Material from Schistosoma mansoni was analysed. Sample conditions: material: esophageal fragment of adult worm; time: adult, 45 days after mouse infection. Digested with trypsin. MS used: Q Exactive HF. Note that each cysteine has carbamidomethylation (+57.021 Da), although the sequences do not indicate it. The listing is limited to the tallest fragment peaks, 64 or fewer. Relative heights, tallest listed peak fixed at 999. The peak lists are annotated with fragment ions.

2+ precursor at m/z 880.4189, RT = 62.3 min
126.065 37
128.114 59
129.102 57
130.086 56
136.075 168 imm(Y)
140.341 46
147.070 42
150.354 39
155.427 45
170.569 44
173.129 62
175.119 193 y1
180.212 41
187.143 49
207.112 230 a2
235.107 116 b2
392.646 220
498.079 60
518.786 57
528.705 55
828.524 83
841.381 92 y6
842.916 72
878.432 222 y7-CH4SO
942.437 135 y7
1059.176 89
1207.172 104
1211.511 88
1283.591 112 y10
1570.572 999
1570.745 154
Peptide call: SFELNNLTLM(+15.99)DYQR
ID confidence: fairly high, 90%
Not ruled out: n/a
Calculated monoisotopic mass: 1758.8247 Da; Error: -0.8 ppm; Share of listed intensity explained: 33%; Observed mass: 1758.823 Da